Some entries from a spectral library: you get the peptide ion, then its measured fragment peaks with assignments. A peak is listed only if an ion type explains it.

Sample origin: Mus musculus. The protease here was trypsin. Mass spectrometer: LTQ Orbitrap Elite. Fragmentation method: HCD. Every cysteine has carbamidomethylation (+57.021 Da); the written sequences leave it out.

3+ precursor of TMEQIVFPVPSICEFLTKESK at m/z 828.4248
-----
- 120.0806 / 21 <imm(F)>
- 129.1019 / 12 <y1-18>
- 147.1123 / 5 <y1>
- 157.0967 / 43 <int PS-28>
- 169.1330 / 37 <int PV-28>
- 185.0915 / 9 <int PS>
- 185.1642 / 6 <int IV-28>
- 197.1280 / 26 <int PV>
- 205.0999 / 58 <a2>
- 213.1591 / 11 <int IV>
- 214.1539 / 9 <int QI-28>
- 217.1332 / 8 <int FP-28>
- 219.1485 / 12 <int VF-28>
- 233.0946 / 45 <b2>
- 234.1440 / 16 <y2>
- 240.0970 / 24 <int EQ-18>
- 242.1491 / 10 <int QI>
- 245.1277 / 22 <int FP>
- 247.1434 / 15 <int VF>
- 258.1076 / 36 <int EQ>
- 261.0894 / 8 <int ME>
- 341.2171 / 7 <int QIV>
- 344.1953 / 28 <int VFP>
- 353.1802 / 18 <int EQI-18>
- 362.1364 / 22 <b3>
- 363.1881 / 6 <y3>
- 371.1907 / 13 <int EQI>
- 389.1469 / 12 <int MEQ>
- 443.2636 / 5 <int VFPV>
- 490.1948 / 27 <b4>
- 491.2805 / 7 <y4>
- 575.2851 / 6 <a5>
- 585.2667 / 6 <b5-18>
- 592.3263 / 10 <y5>
- 603.2794 / 14 <b5>
- 702.3484 / 7 <b6>
- 710.8585 / 6 <y12-18(2+)>
- 719.8633 / 100 <y12(2+)>
- 769.3953 / 5 <y13(2+)>
- 817.9237 / 30 <y14(2+)>
- 852.4818 / 8 <y7>
- 891.4579 / 32 <y15(2+)>
- 981.5215 / 6 <y8>
- 1141.5485 / 14 <y9>
- 1254.6344 / 5 <y10>
- 1341.6687 / 5 <y11>
- 1438.7202 / 64 <y12>
- 1634.8446 / 17 <y14>
-----
Posterior probability: 99%

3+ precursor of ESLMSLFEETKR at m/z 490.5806
-----
- 120.0808 / 46 <imm(F)>
- 175.1191 / 27 <y1>
- 189.0868 / 12 <a2>
- 199.0710 / 16 <b2-18>
- 267.1584 / 18 <y4(2+)>
- 312.1549 / 24 <b3-18>
- 404.2604 / 16 <y3>
- 405.2108 / 58 <y6(2+)>
- 461.7527 / 23 <y7(2+)>
- 505.2683 / 54 <y8(2+)>
- 533.3035 / 40 <y4>
- 570.7881 / 25 <y9(2+)>
- 662.3452 / 70 <y5>
- 809.4136 / 100 <y6>
- 922.4961 / 14 <y7>
- 1009.5287 / 27 <y8>
-----
Posterior probability: 99%

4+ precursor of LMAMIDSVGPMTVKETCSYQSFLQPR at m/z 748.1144
-----
- 120.0809 / 42 <imm(F)>
- 127.0866 / 11 <int GP-28>
- 136.0756 / 100 <imm(Y)>
- 155.0812 / 11 <int GP>
- 175.0896 / 12 <int MA-28>
- 175.1189 / 22 <y1>
- 201.1227 / 10 <int TV>
- 203.0840 / 22 <int MA>
- 207.1128 / 13 <int SF-28>
- 217.1367 / 74 <a2>
- 229.1176 / 8 <int ID>
- 235.1072 / 8 <int SF>
- 245.1315 / 55 <b2>
- 255.1447 / 19 <y2-17>
- 272.1715 / 66 <y2>
- 292.1290 / 9 <int YQ>
- 316.1696 / 57 <b3>
- 334.1246 / 9 <int MAM>
- 360.1586 / 10 <int MID>
- 400.2297 / 37 <y3>
- 419.2143 / 8 <a4>
- 429.2375 / 17 <y7-18(2+)>
- 447.2073 / 18 <b4>
- 513.3142 / 65 <y4>
- 560.2925 / 9 <b5>
- 660.3833 / 48 <y5>
- 744.3390 / 8 <b7-18>
- 857.4669 / 8 <y7-18>
- 858.4484 / 19 <y7-17>
- 875.4723 / 58 <y7>
- 1036.5040 / 11 <y17(2+)>
- 1038.5310 / 8 <y8>
- 1056.4988 / 9 <y18-17(2+)>
- 1065.0128 / 15 <y18(2+)>
-----
Posterior probability: 99%